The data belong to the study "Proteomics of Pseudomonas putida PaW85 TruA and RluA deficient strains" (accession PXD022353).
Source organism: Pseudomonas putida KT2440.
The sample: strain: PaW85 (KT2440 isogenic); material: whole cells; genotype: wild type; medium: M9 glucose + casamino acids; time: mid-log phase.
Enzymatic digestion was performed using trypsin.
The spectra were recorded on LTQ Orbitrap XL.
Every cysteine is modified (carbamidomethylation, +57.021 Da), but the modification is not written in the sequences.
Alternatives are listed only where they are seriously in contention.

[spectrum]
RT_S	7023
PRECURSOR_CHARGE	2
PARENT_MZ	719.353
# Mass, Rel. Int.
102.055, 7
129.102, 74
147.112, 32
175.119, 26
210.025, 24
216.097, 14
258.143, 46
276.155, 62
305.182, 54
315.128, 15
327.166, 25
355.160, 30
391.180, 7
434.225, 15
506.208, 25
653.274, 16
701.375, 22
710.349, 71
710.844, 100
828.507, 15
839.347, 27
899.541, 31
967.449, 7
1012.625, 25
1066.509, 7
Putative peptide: QSGVVKWFN[+0.9840]DEK (99%)
PTMs: deamidation on N9 | Monoisotopic mass: 1436.6936 Da | From protein: Cold shock protein CapB (capB, Q88NV5) | Residues: 5-16 | Neutral mass: 1436.691 Da
Marked peaks: 102.055 E immonium, 129.102 y(1)-H2O, 147.112 y(1), 216.097 b(2), 258.143 y(2)-H2O, 276.155 y(2), 355.160 b(4)-NH3, 391.180 y(3), 506.208 y(4), 653.274 y(5), 710.349 prec-H2O 2+, 710.844 prec-NH3 2+, 839.347 y(6), 967.449 y(7), 1066.509 y(8)